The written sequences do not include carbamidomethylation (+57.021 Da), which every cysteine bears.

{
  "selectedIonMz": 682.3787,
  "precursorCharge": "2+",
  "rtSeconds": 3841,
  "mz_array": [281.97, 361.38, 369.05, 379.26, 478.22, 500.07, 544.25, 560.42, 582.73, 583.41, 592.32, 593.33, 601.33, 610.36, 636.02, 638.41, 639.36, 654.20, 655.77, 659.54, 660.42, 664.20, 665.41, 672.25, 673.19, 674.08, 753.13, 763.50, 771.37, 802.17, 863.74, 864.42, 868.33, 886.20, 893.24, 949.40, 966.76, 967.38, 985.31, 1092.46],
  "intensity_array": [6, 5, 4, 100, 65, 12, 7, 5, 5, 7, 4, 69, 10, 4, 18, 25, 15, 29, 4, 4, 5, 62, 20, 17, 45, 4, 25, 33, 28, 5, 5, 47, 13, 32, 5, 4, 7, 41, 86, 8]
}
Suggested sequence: SLADLTAVDVPTR[+6.0201], very strong, 99%
Explained intensity: 73%
Bonds covered: 8 of 12
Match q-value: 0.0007
Protein: NADH dehydrogenase [ubiquinone] iron-sulfur protein 3, mitochondrial (Ndufs3, Q9DCT2)
Position in protein: 109-121
Residues whose order the peaks leave open: S1-A3, D4-L5, T12-R13
Annotation: 281.97: y2, 369.05: b4-H2O, 379.26: y3, 478.22: y4, 500.07: b5, 583.41: b6-H2O, 593.33: y5, 601.33: b6, 654.20: b7-H2O, 672.25: b7, 673.19: prec-H2O^2, 763.50: y7, 771.37: b8, 864.42: y8, 868.33: b9-H2O, 886.20: b9, 967.38: b10-H2O, 985.31: b10, 1092.46: y10

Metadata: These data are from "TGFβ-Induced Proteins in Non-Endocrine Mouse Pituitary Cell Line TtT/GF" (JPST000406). The sample analysed here came from Mus musculus. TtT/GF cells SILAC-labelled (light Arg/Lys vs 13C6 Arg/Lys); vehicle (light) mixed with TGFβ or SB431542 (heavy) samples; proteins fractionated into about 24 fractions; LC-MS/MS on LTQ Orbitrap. Recorded for this sample: strain: TtT/GF; material: cultured cells; silac mix: vehicle (light) and TGFβ (heavy); fraction: fraction 2. Enzyme used for proteolysis: trypsin. Data acquired on LTQ Orbitrap. MS2 resolution: low (0.5 m/z tolerance).